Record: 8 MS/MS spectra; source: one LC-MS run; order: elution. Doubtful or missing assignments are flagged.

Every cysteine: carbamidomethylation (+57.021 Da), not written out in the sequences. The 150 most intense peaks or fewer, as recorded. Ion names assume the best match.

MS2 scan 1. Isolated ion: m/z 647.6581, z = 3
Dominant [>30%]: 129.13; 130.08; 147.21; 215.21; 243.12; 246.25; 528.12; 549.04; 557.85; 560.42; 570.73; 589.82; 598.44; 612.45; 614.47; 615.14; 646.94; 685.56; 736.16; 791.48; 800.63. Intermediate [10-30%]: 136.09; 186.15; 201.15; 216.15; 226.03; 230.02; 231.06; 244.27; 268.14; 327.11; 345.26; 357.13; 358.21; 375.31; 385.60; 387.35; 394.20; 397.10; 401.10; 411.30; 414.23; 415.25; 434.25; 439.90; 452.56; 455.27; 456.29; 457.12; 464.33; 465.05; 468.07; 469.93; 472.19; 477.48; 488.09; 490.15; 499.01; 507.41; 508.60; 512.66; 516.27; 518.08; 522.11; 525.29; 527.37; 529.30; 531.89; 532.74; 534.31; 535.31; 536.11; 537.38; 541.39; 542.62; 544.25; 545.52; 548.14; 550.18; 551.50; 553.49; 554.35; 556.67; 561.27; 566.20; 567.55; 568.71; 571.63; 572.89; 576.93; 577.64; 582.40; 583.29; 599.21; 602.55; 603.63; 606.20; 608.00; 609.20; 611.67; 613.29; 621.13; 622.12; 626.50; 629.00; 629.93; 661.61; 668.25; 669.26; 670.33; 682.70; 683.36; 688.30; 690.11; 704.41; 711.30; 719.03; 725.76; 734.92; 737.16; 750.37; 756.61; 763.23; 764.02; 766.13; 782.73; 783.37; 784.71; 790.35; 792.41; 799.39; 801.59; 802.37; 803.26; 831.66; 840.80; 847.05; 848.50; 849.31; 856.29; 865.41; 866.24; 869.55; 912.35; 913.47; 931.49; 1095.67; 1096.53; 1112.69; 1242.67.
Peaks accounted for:
- 147.21: y1+ +K
- 246.25: y2+ +V
- 1112.69: y9+
- 358.21: b2+ +NY(ph)
- 516.27: b4+ +AS
- 848.50: b14++
- 129.13: y1-H2O+
- 401.10: a3+
- 136.09: Y immonium
Match: NY(ph)ASEALISYFKLDVK - high, 90%
Mass error: +9.9 ppm | Intensity explained: 9% | Species: Saccharomyces cerevisiae

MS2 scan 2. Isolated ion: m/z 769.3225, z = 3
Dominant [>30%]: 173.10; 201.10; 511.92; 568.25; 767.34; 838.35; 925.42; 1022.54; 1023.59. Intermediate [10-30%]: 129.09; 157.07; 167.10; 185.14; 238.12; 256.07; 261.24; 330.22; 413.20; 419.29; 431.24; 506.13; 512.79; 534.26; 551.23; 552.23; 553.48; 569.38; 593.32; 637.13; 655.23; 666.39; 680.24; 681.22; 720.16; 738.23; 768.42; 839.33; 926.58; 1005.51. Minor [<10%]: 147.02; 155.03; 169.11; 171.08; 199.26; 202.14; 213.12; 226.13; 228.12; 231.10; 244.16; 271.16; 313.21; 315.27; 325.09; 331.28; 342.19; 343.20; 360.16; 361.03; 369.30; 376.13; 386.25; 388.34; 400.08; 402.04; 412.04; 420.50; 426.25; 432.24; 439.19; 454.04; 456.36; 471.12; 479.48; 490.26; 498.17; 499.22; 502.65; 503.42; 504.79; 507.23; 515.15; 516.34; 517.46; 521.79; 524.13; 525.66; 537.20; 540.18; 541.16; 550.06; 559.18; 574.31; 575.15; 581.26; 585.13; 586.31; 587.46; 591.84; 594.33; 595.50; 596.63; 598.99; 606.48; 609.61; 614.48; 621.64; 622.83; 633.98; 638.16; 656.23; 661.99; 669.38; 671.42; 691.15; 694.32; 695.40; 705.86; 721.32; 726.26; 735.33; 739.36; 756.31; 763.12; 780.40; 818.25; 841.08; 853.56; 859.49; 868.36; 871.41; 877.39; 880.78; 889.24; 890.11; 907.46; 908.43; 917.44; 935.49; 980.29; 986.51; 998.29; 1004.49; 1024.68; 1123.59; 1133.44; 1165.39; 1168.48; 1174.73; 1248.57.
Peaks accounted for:
- 261.24: y2+ +NK
- 419.29: y4+ +SA
- 593.32: y6+ +SS
- 680.24: y7+ +S
- 838.35: y9+ +AS
- 925.42: y10+ +S
- 1022.54: y11+ +P
- 511.92: y11++
- 201.10: b2+ +AE
- 330.22: b3+ +E
- 431.24: b4+ +T
- 552.23: b11++
- 129.09: y1-H2O+
- 244.16: y2-NH3+
- 907.46: y10-H2O+
- 908.43: y10-NH3+
- 1005.51: y11-NH3+
- 553.48: y12-H3PO4++
- 413.20: b4-H2O+
- 581.26: b6-H2O+
- 935.49: b19-H2O++
- 173.10: a2+
- 432.24: b4+ iso1
- 594.33: y6+ iso1
- 839.33: y9+ iso1
- 926.58: y10+ iso1
Match: AEETPASSNEST(ph)PSASSSSSANK - very low, 35%; AEETPASS(ph)NESTPSASSSSSANK - very low, 25%; AEETPAS(ph)SNESTPSASSSSSANK - very low, 20%; AEETPASSNES(ph)TPSASSSSSANK - very low, 15%
The peaks do not settle the modification site.
Species: Saccharomyces cerevisiae

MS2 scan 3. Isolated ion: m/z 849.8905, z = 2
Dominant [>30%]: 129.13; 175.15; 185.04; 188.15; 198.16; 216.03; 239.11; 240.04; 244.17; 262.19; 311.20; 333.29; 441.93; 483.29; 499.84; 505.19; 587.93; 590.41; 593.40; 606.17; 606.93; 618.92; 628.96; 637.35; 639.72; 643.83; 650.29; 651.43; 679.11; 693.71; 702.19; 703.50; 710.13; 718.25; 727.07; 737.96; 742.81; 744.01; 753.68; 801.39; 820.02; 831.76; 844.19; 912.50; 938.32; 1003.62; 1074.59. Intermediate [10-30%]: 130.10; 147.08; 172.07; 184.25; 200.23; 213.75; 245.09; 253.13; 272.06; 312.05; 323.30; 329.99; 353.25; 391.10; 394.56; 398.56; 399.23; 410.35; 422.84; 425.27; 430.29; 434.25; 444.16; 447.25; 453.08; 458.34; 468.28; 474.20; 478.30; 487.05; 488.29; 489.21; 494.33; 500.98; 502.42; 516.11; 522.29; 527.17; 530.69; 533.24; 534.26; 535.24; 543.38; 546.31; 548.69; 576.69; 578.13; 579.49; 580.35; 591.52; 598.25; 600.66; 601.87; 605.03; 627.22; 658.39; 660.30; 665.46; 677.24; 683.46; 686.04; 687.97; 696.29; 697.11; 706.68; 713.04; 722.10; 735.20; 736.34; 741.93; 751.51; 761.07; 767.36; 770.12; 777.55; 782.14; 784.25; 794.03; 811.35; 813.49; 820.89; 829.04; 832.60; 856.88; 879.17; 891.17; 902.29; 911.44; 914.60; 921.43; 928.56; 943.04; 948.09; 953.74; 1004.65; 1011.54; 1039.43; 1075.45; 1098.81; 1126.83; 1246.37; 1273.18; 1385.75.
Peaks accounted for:
- 147.08: y1+ +K
- 262.19: y2+ +D
- 333.29: y3+ +A
- 590.41: y5+ +EQ
- 703.50: y6+ +L
- 1003.62: y9+ +GDK
- 502.42: y9++
- 1074.59: y10+ +A
- 686.04: y12++ +S(ph)E
- 696.29: b6+
- 928.56: y8-H2O+
- 1385.75: y13-H3PO4+
- 744.01: y14-H3PO4++
- 198.16: b2-H2O+
- 478.30: b4-H2O+
- 1011.54: b10-H3PO4+
- 188.15: a2+
- 468.28: a4+
- 801.39: precursor-H3PO4++
- 1004.65: y9+ iso1
- 1075.45: y10+ iso1
Match: NTIS(ph)EAGDKLEQADK - high, 95%
Mass error: +9.1 ppm | Intensity explained: 16%

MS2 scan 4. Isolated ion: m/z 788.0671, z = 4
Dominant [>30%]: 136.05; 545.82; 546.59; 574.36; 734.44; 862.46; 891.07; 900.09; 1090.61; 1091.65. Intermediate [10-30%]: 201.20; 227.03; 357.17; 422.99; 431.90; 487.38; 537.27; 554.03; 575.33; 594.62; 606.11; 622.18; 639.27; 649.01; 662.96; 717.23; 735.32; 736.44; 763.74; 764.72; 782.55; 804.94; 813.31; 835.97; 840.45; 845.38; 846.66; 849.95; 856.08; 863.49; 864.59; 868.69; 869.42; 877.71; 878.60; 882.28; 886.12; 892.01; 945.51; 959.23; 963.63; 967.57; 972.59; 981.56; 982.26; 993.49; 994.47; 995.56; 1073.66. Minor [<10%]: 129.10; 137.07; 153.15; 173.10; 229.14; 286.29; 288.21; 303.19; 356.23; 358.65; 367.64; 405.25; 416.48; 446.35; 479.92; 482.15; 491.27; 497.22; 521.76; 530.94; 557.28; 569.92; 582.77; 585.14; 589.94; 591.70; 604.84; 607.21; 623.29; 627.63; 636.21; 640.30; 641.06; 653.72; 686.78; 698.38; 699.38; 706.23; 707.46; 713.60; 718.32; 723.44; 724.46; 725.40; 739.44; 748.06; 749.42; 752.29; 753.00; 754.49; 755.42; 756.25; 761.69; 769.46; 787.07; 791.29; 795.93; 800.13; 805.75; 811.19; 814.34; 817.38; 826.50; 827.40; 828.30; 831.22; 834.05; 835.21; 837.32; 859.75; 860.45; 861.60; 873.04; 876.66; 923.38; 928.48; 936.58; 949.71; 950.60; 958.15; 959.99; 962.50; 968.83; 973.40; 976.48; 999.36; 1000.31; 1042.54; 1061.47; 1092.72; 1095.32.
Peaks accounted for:
- 303.19: y2+ +RK
- 487.38: y4+ +AL
- 574.36: y5+ +S
- 734.44: y6+ +C
- 862.46: y7+ +Q
- 431.90: y7++
- 993.49: y8+ +M
- 1090.61: y9+ +P
- 545.82: y9++
- 840.45: y14++
- 707.46: b12++
- 129.10: y1-H2O+
- 976.48: y8-NH3+
- 748.06: y13-H3PO4++
- 686.78: b13-H3PO4++
- 900.09: b17-H3PO4++
- 981.56: b18-H3PO4++
- 1095.32: b20-H3PO4++
- 763.74: precursor-H3PO4++++
- 136.05: Y immonium
- 575.33: y5+ iso1
- 735.32: y6+ iso1
- 863.49: y7+ iso1
- 994.47: y8+ iso1
- 1091.65: y9+ iso1
Match: S(ph)DEEHTFETADAGSS(ph)ATYPMQCSALRK - very low, 25%; SDEEHT(ph)FETADAGSS(ph)ATYPMQCSALRK - very low, 15%; S(ph)DEEHTFETADAGSSAT(ph)YPMQCSALRK - very low, 10%; SDEEHTFET(ph)ADAGSS(ph)ATYPMQCSALRK - very low, 10%
The peaks do not settle the modification site.

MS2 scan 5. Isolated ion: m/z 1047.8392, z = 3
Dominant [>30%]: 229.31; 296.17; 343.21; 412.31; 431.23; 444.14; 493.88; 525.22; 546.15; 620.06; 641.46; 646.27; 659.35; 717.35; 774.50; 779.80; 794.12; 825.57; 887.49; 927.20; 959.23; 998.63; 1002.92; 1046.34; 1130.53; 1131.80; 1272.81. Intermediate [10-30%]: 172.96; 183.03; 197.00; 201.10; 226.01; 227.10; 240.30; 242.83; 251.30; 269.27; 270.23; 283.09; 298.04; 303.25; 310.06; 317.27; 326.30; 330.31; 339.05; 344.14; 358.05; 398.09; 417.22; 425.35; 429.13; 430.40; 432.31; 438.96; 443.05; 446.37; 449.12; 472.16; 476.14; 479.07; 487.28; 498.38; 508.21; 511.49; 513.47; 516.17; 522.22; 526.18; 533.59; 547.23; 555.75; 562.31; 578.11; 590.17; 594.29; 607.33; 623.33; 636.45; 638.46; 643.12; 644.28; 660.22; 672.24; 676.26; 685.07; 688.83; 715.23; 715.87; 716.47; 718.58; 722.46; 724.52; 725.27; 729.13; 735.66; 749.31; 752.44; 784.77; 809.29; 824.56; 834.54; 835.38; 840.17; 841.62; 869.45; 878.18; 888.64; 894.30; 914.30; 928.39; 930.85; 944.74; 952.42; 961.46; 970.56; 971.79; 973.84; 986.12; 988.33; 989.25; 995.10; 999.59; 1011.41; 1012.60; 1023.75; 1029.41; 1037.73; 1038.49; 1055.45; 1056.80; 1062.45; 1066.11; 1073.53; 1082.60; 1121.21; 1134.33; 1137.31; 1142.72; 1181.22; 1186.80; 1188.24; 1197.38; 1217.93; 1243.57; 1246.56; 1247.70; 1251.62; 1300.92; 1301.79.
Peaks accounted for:
- 303.25: y2+ +RK
- 431.23: y3+ +Q
- 546.15: y4+ +D
- 659.35: y5+ +I
- 774.50: y6+ +D
- 887.49: y7+ +I
- 493.88: y8++ +V
- 1002.92: y17++
- 1130.53: y20++ +APS
- 1243.57: y22++ +EP
- 343.21: b3+ +LND
- 869.45: y7-H2O+
- 1082.60: y9-NH3+
- 525.22: b5-H2O+
- 432.31: y3+ iso1
- 660.22: y5+ iso1
- 888.64: y7+ iso1
Match: LNDLSLEPAPSHDEQDGS(ph)GLVIDIDQRK - low, 50%; LNDLSLEPAPS(ph)HDEQDGSGLVIDIDQRK - very low, 30%; LNDLS(ph)LEPAPSHDEQDGSGLVIDIDQRK - very low, 10%
The peaks do not settle the modification site.
Species: Saccharomyces cerevisiae

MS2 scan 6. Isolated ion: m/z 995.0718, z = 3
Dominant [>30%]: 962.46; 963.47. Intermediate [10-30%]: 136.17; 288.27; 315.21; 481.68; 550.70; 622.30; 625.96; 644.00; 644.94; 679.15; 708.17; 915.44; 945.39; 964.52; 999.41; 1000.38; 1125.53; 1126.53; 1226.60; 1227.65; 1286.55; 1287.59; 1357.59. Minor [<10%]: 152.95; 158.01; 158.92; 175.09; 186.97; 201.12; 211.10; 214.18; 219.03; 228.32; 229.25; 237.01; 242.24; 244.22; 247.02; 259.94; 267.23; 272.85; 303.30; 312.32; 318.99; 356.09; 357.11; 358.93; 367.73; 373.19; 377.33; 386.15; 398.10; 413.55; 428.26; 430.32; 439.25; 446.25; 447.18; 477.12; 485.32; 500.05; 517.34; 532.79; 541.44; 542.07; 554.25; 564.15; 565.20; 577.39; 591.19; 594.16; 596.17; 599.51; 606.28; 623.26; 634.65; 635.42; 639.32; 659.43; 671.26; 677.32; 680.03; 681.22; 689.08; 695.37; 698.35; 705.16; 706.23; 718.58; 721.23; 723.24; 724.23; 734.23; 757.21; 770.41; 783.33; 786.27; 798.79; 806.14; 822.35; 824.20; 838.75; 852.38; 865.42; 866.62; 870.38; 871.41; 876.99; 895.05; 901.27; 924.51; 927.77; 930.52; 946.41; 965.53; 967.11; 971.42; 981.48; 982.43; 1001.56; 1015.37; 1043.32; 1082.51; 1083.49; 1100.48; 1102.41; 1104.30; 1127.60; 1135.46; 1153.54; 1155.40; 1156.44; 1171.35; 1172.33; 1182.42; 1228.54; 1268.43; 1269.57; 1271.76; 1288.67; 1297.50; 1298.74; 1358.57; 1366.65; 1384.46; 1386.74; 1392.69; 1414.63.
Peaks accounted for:
- 175.09: y1+ +R
- 288.27: y2+ +L
- 446.25: y4+ +SA
- 606.28: y5+ +C
- 734.23: y6+ +Q
- 865.42: y7+ +M
- 481.68: y8++ +P
- 1226.60: y10+ +TY
- 945.39: y8-NH3+
- 356.09: b3-H3PO4+
- 622.30: b5-H3PO4+
- 723.24: b6-H3PO4+
- 999.41: b8-H3PO4+
- 1100.48: b9-H3PO4+
- 550.70: b9-H3PO4++
- 1286.55: b11-H3PO4+
- 644.00: b11-H3PO4++
- 1357.59: b12-H3PO4+
- 679.15: b12-H3PO4++
- 1414.63: b13-H3PO4+
- 708.17: b13-H3PO4++
- 870.38: b7-H3PO4+ or b16-H2O++
- 1125.53: y9+ or b20++
- 1384.46: b11+ or y12+
- 136.17: Y immonium
- 623.26: b5-H3PO4+ iso1
- 866.62: y7+ iso1
- 946.41: y8-NH3+ iso1
- 1000.38: b8-H3PO4+ iso1
- 1227.65: y10+ iso1
- 1287.59: b11-H3PO4+ iso1
- 1358.57: b12-H3PO4+ iso1
Match: (ac)-S(ph)DEEHTFETADAGSSATYPMQCSALR - high, 90%; (ac)-SDEEHT(ph)FETADAGSSATYPMQCSALR - very low, 5%
The peaks do not settle the modification site.
Mass error: +8.4 ppm | Intensity explained: 33% | Species: Saccharomyces cerevisiae

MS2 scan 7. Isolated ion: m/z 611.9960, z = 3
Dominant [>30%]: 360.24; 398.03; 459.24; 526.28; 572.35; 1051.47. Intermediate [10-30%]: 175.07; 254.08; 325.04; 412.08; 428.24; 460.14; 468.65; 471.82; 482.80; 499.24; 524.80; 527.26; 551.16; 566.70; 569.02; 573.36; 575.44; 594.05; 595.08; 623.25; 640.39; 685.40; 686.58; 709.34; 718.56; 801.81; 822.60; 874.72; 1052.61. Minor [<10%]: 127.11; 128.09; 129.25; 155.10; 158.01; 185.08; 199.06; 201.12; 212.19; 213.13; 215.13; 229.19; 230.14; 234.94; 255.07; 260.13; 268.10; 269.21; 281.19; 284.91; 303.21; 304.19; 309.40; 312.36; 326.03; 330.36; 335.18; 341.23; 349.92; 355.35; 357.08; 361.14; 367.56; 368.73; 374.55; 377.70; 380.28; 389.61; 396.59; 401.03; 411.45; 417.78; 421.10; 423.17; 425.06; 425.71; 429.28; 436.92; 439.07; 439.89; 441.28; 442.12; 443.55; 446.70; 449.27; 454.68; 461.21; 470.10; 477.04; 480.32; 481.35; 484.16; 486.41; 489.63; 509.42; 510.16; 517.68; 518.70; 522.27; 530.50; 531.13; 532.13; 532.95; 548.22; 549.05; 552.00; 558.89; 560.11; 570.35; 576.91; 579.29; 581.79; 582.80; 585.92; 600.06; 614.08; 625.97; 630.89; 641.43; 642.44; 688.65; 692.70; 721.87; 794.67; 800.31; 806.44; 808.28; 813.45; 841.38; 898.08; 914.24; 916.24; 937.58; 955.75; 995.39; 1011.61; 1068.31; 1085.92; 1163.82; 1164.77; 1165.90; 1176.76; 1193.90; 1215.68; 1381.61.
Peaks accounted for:
- 175.07: y1+ +R
- 303.21: y2+ +Q
- 360.24: y3+ +G
- 459.24: y4+ +V
- 230.14: y4++
- 572.35: y5+ +L
- 685.40: y6+ +L
- 800.31: y7+ +D
- 254.08: b2+ +RP
- 341.23: b3+ +S
- 428.24: b4+ +S
- 640.39: b6+ +VL
- 517.68: b9++ +S(ph)LN
- 575.44: b10++ +D
- 709.34: b7-H3PO4+
- 355.35: b7-H3PO4++
- 468.65: b9-H3PO4++
- 1051.47: b10-H3PO4+
- 526.28: b10-H3PO4++
- 499.24: a5+
- 688.65: b12++ or b13-H3PO4++
- 361.14: y3+ iso1
- 460.14: y4+ iso1
- 573.36: y5+ iso1
- 641.43: b6+ iso1
- 686.58: y6+ iso1
- 1052.61: b10-H3PO4+ iso1
Match: RPSSVLS(ph)LNDLLVGQR - very high, 99%
Mass error: +8.3 ppm | Intensity explained: 38% | Species: Saccharomyces cerevisiae

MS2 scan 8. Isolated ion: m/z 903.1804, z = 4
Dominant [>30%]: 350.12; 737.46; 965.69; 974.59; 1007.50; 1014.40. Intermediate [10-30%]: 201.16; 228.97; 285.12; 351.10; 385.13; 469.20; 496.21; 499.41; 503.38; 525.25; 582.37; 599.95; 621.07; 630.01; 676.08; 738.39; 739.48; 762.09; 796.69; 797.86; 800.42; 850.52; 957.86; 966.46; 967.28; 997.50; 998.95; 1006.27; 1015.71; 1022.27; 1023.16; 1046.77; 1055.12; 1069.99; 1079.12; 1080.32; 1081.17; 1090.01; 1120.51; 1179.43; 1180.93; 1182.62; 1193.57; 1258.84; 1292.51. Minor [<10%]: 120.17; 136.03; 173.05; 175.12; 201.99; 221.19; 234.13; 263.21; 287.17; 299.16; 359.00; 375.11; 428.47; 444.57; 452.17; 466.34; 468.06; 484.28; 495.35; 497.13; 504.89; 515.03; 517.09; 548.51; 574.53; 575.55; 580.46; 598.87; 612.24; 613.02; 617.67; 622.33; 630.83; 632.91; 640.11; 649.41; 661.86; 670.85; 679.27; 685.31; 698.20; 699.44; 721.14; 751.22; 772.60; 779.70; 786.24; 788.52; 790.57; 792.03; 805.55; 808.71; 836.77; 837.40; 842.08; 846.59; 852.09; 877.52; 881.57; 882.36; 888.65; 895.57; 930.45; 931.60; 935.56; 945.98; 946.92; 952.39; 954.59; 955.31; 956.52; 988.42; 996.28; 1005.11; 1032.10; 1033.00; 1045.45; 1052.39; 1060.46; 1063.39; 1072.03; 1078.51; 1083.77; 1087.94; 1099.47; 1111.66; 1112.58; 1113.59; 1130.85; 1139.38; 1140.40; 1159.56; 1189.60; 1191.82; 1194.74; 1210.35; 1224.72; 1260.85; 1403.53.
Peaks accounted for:
- 175.12: y1+ +R
- 375.11: y3+ +IS
- 503.38: y4+ +Q
- 737.46: y6+ +PH
- 850.52: y7+ +L
- 350.12: b3+ +LVH
- 997.50: b9+
- 499.41: b9++
- 630.01: b11++ +NF
- 930.45: y16-H3PO4++
- 120.17: F immonium
- 351.10: b3+ iso1
Match: LVHFPDSSNNFLIPAPRGS(ph)S(ph)DSFNLPHQISR - low, 40%; LVHFPDSSNNFLIPAPRGSS(ph)DS(ph)FNLPHQISR - very low, 25%; LVHFPDSSNNFLIPAPRGS(ph)SDS(ph)FNLPHQISR - very low, 20%
The peaks do not settle the modification site.

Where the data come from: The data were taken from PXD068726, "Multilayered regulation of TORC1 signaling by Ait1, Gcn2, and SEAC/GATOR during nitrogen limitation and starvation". The specimen is from Saccharomyces cerevisiae. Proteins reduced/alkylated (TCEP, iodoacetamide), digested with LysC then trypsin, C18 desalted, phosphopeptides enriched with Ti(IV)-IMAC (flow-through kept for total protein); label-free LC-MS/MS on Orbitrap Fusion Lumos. Peptides were generated by digestion with trypsin. These spectra were measured on Orbitrap Fusion Lumos. Fragment m/z values are accurate only to about 0.5.